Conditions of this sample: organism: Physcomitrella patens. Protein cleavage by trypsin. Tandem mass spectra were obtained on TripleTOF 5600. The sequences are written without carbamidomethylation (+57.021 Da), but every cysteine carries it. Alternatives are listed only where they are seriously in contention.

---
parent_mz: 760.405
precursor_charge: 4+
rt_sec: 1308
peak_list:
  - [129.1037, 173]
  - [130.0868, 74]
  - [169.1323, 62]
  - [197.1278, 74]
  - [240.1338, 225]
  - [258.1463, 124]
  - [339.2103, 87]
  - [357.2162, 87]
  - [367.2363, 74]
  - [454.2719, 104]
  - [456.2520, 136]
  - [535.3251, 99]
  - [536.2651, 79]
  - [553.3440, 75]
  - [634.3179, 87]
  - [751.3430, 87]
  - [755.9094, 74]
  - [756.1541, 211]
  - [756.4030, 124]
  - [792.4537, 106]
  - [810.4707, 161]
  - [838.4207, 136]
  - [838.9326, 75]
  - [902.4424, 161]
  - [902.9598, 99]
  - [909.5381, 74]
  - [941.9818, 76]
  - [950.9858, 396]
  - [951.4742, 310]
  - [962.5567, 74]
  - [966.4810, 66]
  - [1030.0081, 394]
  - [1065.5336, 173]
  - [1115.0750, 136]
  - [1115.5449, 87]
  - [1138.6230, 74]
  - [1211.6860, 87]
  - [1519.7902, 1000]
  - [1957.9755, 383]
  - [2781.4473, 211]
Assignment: EKPVIGSVVATGPGAYGEDGERRPLEVQK - 90%
Modified residues: none | Elemental formula: C132H216N38O44 | Calculated mass: 3037.5833 Da | Intensity explained: 80% | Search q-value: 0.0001
Fragment matches:
ion	m/z
y1-18	129.1037
y1-17	130.0868
int PV-28	169.1323
int PV	197.1278
b2-18	240.1338
b2	258.1463
y6^2+	357.2162
int PVIG	367.2363
b4	454.2719
y17^3+	634.3179
parent-18^4+	755.9094
parent-17^4+	756.1541
parent-17^4+ iso1	756.4030
b8-18	792.4537
b8	810.4707
y14^2+	838.4207
y16^2+	902.4424
b9	909.5381
y17-18^2+	941.9818
y17^2+	950.9858
b10-18	962.5567
y19^2+	1030.0081
y20^2+	1065.5336
y21^2+	1115.0750
y10	1211.6860
parent^2+	1519.7902
y18	1957.9755
y27	2781.4473